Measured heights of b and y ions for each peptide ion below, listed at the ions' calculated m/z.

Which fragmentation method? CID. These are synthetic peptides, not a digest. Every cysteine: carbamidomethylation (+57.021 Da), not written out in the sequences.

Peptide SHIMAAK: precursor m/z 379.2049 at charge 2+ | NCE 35
147.113 15 y1
218.150 4 y2
225.098 70 b2
289.187 6 y3
335.689 38 y6(2+)
338.182 18 b3
420.228 26 y4
469.223 3 b4
533.312 100 y5
540.260 7 b5
611.297 22 b6

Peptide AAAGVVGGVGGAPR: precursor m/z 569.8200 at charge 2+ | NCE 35
175.119 1 y1
271.140 7 b4
272.172 31 y2
307.174 1 y7(2+)
343.209 14 y3
370.208 42 b5
385.219 3 y9(2+)
400.230 26 y4
457.252 56 y5
463.264 8 y11(2+)
469.277 57 b6
498.783 29 y12(2+)
526.298 38 b7
534.301 31 y13(2+)
556.320 12 y6
583.320 3 b8
613.342 36 y7
670.363 82 y8
682.388 38 b9
739.410 24 b10
769.432 100 y9
796.431 61 b11
867.468 33 b12
868.500 11 y10
925.521 8 y11
964.521 3 b13

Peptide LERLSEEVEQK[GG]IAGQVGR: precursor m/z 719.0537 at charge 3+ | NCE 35
232.140 5 y2
243.134 1 b2
331.209 8 y3
399.235 5 b3
429.222 1 b7(2+)
459.267 6 y4
471.778 8 y8(2+)
478.756 1 b8(2+)
512.319 3 b4
516.289 64 y5
535.807 5 y9(2+)
543.277 3 b9(2+)
587.326 100 y6
599.351 8 b5
600.328 6 y10(2+)
607.307 3 b10(2+)
649.862 5 y11(2+)
700.410 77 y7
728.394 19 b6
778.905 2 y13(2+)
784.918 15 b12(2+)
820.436 28 b13(2+)
822.421 3 y14(2+)
848.947 4 b14(2+)
857.436 26 b7
878.963 1 y15(2+)
912.976 5 b15(2+)
942.548 13 y8
956.505 46 b8
957.014 17 y16(2+)
962.510 20 b16(2+)
991.021 6 b17(2+)
1021.535 1 y17(2+)
1070.607 5 y9
1085.547 27 b9
1199.649 2 y10
1213.606 22 b10

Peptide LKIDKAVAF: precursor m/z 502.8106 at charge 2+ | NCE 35
166.086 8 y1
237.123 14 y2
242.186 25 b2
299.700 1 b5(2+)
336.192 2 y3
355.270 11 b3
382.221 3 y7(2+)
384.753 10 b7(2+)
407.229 8 y4
420.271 33 b8(2+)
446.269 49 y8(2+)
470.297 31 b4
535.324 17 y5
598.392 35 b5
650.351 28 y6
669.429 15 b6
763.435 100 y7
768.498 28 b7
839.535 20 b8
891.530 2 y8

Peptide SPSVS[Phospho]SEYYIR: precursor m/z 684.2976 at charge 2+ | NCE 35
272.124 11 b3
288.203 30 y2
371.193 24 b4
372.190 5 y5(2+)
415.706 2 y6(2+)
451.266 47 y3
499.205 19 y7(2+)
538.191 35 b5
548.739 9 y8(2+)
592.255 81 y9(2+)
614.330 85 y4
625.223 4 b6
640.782 56 y10(2+)
743.372 26 y5
754.266 7 b7
830.404 37 y6
917.329 5 b8
997.403 100 y7
1096.471 15 y8
1183.503 22 y9
1193.476 9 b10

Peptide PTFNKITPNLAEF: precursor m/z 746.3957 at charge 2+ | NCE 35
295.129 3 y2
366.166 3 y3
460.219 5 b4
479.250 4 y4
507.274 4 b9(2+)
563.816 20 b10(2+)
573.811 2 y10(2+)
588.314 16 b5
593.293 4 y5
599.335 22 b11(2+)
647.346 7 y11(2+)
663.856 100 b12(2+)
690.346 97 y6
697.869 5 y12(2+)
701.398 61 b6
791.393 30 y7
802.446 88 b7
899.499 3 b8
904.477 5 y8
1013.541 6 b9
1032.572 5 y9
1126.625 20 b10
1146.615 7 y10
1197.663 27 b11
1293.684 10 y11
1394.731 2 y12

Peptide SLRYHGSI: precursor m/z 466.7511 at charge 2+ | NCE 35
201.123 2 b2
219.134 5 y2
276.155 4 y3
329.177 11 b5(2+)
357.224 25 b3
366.693 3 y6(2+)
401.204 100 b7(2+)
413.214 4 y4
423.235 2 y7(2+)
520.288 4 b4
576.278 2 y5
657.347 29 b5
714.368 10 b6
732.379 5 y6
801.400 4 b7

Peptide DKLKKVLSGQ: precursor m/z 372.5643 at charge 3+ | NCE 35
147.076 14 y1
204.098 2 y2
243.158 2 b4(2+)
244.129 5 b2
291.130 4 y3
307.205 4 b5(2+)
356.739 2 b6(2+)
404.214 9 y4
413.281 28 b7(2+)
436.782 6 y8(2+)
456.797 10 b8(2+)
485.308 100 b4
500.829 3 y9(2+)
503.282 1 y5
613.403 3 b5

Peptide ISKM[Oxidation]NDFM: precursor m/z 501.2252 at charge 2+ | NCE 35
150.058 15 y1
201.123 15 b2
297.127 30 y2
329.218 3 b3
353.165 7 b6(2+)
401.167 4 y6(2+)
426.700 100 b7(2+)
444.683 11 y7(2+)
476.254 7 b4
526.197 3 y4
590.297 6 b5
673.232 4 y5
705.324 38 b6
801.327 46 y6
852.392 48 b7
888.359 47 y7

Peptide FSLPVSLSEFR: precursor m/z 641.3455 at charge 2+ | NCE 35
235.108 3 b2
322.187 4 y2
348.192 2 b3
451.230 3 y3
467.753 42 y8(2+)
524.295 39 y9(2+)
538.262 14 y4
544.313 3 b5
631.345 2 b6
651.346 5 y5
738.378 18 y6
744.429 3 b7
837.446 4 y7
934.499 100 y8
1047.583 5 y9
1134.615 1 y10

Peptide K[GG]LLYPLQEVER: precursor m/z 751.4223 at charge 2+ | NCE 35
304.162 1 y2
356.229 11 b2
403.230 2 y3
469.313 34 b3
532.273 4 y4
632.377 50 b4
660.331 3 y5
729.429 1 b5
773.415 2 y6
842.513 2 b6
870.468 100 y7
970.572 3 b7
1033.531 59 y8
1099.615 2 b8
1146.615 41 y9
1198.683 2 b9
1259.699 2 y10
1327.726 2 b10

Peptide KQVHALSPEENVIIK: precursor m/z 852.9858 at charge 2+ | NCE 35
260.197 3 y2
356.229 8 b3
373.281 7 y3
472.349 2 y4
493.288 12 b4
495.772 1 b9(2+)
560.293 3 b10(2+)
564.325 15 b5
586.392 7 y5
617.315 8 b11(2+)
666.849 50 b12(2+)
675.375 11 y12(2+)
677.409 38 b6
715.435 10 y6
723.391 66 b13(2+)
724.909 12 y13(2+)
764.441 37 b7
779.933 100 b14(2+)
788.938 24 y14(2+)
844.477 22 y7
861.494 1 b8
941.530 57 y8
990.537 9 b9
1028.562 73 y9
1119.579 10 b10
1141.646 52 y10
1212.683 40 y11
1233.622 4 b11
1332.691 16 b12
1349.742 30 y12
1445.775 22 b13
1448.811 11 y13
1558.859 4 b14

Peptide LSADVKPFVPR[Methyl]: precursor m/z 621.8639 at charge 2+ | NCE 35
189.135 1 y1
201.123 2 b2
286.187 8 y2
315.192 3 y5(2+)
379.240 6 y6(2+)
385.256 2 y3
387.187 13 b4
428.774 8 y7(2+)
486.256 25 b5
521.806 19 y9(2+)
532.324 3 y4
565.322 15 y10(2+)
614.351 3 b6
629.377 100 y5
711.404 1 b7
757.472 42 y6
856.540 17 y7
858.472 1 b8
957.540 8 b9
971.567 4 y8
1042.604 2 y9
1054.593 2 b10